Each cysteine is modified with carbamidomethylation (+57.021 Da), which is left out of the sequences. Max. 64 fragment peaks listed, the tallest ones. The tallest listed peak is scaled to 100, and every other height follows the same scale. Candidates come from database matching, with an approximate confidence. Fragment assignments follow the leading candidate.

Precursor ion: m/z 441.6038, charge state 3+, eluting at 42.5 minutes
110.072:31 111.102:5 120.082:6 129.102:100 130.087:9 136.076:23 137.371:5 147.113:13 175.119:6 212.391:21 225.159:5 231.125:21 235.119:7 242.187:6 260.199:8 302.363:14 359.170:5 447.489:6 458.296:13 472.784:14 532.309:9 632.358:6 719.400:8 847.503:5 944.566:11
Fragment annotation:
imm H	110.072
imm F	120.082
y1-H2O	129.102
y1-NH3	130.087
y1	147.113
b2-NH3	225.159
b2	242.187
y2	260.199
internal-PNF	359.170
y4	458.296
y8++	472.784
b9++	532.309
b6-H2O	719.400
y7	847.503
y8	944.566
Interpretation: LKHPNFKPTLK (99%)
Modified residues: none; Chemical formula: C63H103N17O14; Intensity explained: 68%; Protein match: C-1-tetrahydrofolate synthase, mitochondrial (MIS1, P09440); Residues: 60-70; Precursor neutral mass: 1321.790 Da; Stretches of unproven order: L1-K2, N5-K7, P8-T9

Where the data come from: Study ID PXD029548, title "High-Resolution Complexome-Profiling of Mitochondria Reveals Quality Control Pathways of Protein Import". Species sampled: Saccharomyces cerevisiae. Complexome profiling of yeast mitochondria: digitonin-solubilised mitochondrial protein assemblies were separated by blue native gel electrophoresis, the gel lane was cryo-sliced into 0.3 mm slices and each slice was analysed by quantitative LC-MS to build abundance-mass profiles for the mitochondrial proteome. The profiles were used to find assemblies and quality-control factors at the protein import gate. Experimental condition: material: isolated mitochondria; extract: digitonin-solubilised protein complexes, blue native gel slice; fraction: gel slice 113. Proteolysis: trypsin. Mass spectrometer used: Orbitrap Exploris 480.